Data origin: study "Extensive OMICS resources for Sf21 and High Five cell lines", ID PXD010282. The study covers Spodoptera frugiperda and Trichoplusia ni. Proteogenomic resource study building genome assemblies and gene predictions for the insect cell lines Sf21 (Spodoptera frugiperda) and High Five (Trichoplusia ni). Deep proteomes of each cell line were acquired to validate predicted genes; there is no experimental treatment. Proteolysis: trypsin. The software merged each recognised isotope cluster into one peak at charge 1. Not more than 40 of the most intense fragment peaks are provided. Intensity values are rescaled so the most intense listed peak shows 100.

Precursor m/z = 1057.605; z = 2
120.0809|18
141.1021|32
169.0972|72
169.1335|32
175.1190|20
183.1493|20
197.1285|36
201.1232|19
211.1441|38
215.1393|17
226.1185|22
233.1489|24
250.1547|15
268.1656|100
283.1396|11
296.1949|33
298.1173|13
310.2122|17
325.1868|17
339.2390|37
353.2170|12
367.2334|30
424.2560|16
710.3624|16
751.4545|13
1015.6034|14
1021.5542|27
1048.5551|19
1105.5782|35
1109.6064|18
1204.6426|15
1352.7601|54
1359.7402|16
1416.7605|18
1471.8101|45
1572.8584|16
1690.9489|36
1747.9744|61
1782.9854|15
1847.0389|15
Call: APVVGPQLPRPPFDTPLVTL (prob. 0.99)
PTMs: none
Chemical formula: C100H160N24O26
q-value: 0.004
Measured neutral mass: 2113.195 Da
Cleavage: one end was not made by the enzyme
Residues whose order the peaks leave open: A1-P2, P6-L8, P9-R10, P11-D14, P16-L17, T19-L20
Annotation: 268.1656 b3 | 169.0972 b2 | 1747.9744 y16 | 1352.7601 y12 | 1471.8101 b14 | 211.1441 internal LP | 339.2390 a4 | 197.1285 internal PV | 1690.9489 y15 | 296.1949 internal PVV | 141.1021 a2 | 169.1335 internal PV-28 | 367.2334 b4 | 233.1489 y2 | 226.1185 internal PQ | 183.1493 internal LP-28 | 201.1232 internal VT | 120.0809 Imm-F | 215.1393 y2-18 | 310.2122 internal PLV | 424.2560 b5 | 710.3624 internal PRPPFD | 1572.8584 b15 | 1847.0389 y17 | 1782.9854 b17 | 250.1547 b3-18 | 1015.6034 b10 | 353.2170 internal PVVG | 283.1396 internal GPQ